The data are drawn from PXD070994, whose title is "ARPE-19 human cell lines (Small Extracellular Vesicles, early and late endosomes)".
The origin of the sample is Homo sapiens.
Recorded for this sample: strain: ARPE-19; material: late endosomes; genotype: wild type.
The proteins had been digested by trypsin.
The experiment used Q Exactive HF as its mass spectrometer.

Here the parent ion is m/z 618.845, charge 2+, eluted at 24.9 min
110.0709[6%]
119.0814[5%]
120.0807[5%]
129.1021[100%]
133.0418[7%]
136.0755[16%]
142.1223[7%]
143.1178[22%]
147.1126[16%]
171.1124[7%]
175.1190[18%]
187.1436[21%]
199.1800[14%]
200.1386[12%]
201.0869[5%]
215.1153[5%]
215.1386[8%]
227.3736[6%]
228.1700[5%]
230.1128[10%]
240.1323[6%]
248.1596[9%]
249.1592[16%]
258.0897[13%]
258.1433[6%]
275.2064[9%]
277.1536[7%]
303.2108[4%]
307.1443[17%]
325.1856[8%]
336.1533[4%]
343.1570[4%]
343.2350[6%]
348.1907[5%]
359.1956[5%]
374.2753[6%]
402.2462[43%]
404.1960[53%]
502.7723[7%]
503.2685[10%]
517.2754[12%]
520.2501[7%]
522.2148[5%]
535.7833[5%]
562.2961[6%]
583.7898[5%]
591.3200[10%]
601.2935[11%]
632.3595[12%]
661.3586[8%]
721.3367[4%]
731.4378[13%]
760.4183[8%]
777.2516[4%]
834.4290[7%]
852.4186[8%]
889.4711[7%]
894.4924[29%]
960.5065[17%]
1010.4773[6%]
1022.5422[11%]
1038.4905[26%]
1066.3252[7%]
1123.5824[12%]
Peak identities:
m/z 129.10: y1-H2O
m/z 894.49: y7
m/z 187.14: a2
m/z 136.08: immonium Y
m/z 147.11: y1
m/z 731.44: y6
m/z 1123.58: y9
m/z 632.36: y5
m/z 1022.54: y8
m/z 503.27: y8-NH3++
m/z 275.21: y2
m/z 325.19: b3-H2O
m/z 215.14: b2
m/z 502.77: y8-H2O++
m/z 374.28: y3
m/z 562.30: y9++
Best hit: ITQYVEEVKK
Assignment confidence: 99%
Other possibilities: -
PTMs: none; Share of listed intensity explained: 37%; Bonds covered: 8 of 9; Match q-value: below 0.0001; From protein: Syntaxin-2 (STX2, P32856); Position in protein: 46-55; Species: Homo sapiens; Measured neutral mass: 1235.675 Da